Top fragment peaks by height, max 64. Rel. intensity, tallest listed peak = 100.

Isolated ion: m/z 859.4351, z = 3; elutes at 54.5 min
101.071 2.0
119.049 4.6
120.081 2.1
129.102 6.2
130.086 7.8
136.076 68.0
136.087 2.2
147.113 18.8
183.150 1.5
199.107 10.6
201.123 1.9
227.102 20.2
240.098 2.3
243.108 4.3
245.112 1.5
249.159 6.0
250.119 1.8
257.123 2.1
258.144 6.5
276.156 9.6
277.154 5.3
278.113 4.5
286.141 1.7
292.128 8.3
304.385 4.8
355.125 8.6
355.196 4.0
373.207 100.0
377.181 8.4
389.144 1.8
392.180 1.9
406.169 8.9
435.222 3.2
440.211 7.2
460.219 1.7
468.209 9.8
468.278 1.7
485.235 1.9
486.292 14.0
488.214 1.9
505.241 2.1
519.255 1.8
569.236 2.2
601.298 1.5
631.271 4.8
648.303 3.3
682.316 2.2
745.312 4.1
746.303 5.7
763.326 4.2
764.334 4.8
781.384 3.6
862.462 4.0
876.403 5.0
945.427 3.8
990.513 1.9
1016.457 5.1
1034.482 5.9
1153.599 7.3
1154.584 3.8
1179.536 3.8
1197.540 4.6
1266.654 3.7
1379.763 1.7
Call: QQDLYDISAYILYQNYVIPEK (99%)
Modifications: none
Chemical formula: C120H178N26O37
Calculated monoisotopic mass: 2575.2846 Da
Mass error: -0.4 ppm
Intensity explained: 90%
Cleavages seen: 15 of 20
Order not shown by the fragments: D3-L4, S8-A9, N15-V17
Fragment annotation: a1 101.071, y1-H2O 129.102, y1-NH3 130.086, Imm-Y 136.076, y1 147.113, int PE-CO 199.107, int IS 201.123, int PE 227.102, b2-NH3 240.098, int QN 243.108, int LY-CO 249.159, int NY-CO 250.119, b2 257.123, y2-H2O 258.144, y2 276.156, int LY 277.154, int NY 278.113, int YQ 292.128, b3-NH3 355.125, y3-H2O 355.196, y3 373.207, int NYV 377.181, int DLY 392.180, int YQN 406.169, int ISAY 435.222, b4-NH3 468.209, y4-H2O 468.278, b4 485.235, y4 486.292, int QNYV 505.241, int LYQN 519.255, int YQNY 569.236, b5-NH3 631.271, b5 648.303, b6-H2O 745.312, b6-NH3 746.303, b6 763.326, y7 862.462, b7 876.403, b8-H2O 945.427, y8 990.513, b9-H2O 1016.457, b9 1034.482, y9 1153.599, b10-H2O 1179.536, b10 1197.540, y10 1266.654, y11 1379.763

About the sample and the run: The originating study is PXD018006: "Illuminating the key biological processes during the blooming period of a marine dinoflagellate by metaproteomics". Sampled organism(s): Prorocentrum donghaiense. Conditions of this sample: material: cells (field phytoplankton); setting: coastal sea, dinoflagellate bloom area; extract: tryptic peptides, high-pH reversed-phase fraction. Peptides were generated by digestion with trypsin. How were the spectra acquired? On Q Exactive HF, using HCD.